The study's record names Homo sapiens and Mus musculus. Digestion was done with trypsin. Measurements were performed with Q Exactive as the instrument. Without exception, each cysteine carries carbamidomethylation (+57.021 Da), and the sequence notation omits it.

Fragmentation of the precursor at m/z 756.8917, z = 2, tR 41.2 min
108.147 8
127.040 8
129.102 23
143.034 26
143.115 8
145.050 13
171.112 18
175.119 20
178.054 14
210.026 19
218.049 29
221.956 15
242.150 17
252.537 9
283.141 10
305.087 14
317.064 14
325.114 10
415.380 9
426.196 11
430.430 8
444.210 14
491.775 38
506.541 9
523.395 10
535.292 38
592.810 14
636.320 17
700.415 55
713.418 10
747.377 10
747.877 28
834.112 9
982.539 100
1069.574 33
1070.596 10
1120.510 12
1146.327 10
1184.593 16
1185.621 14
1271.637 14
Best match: LGASN(deam)SPGQPNSVKR 99%
Modified residues: deamidation on N5
Calculated mass: 1511.7692 Da
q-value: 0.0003
Order not shown by the fragments: L1-G2, P7-Q9, P10-K14
Assigned peaks:
a2+ 143.115
b2+ 171.112
y1+ 175.119
b3+ 242.150
int(PGQ) 283.141
b5-H2O+ 426.196
b5+ 444.210
y9++ 491.775
y10++ 535.292
y11++ 592.810
y12++ 636.320
y6+ 700.415
prec-H2O++ 747.877
y9+ 982.539
y10+ 1069.574
y11+ 1184.593
y12+ 1271.637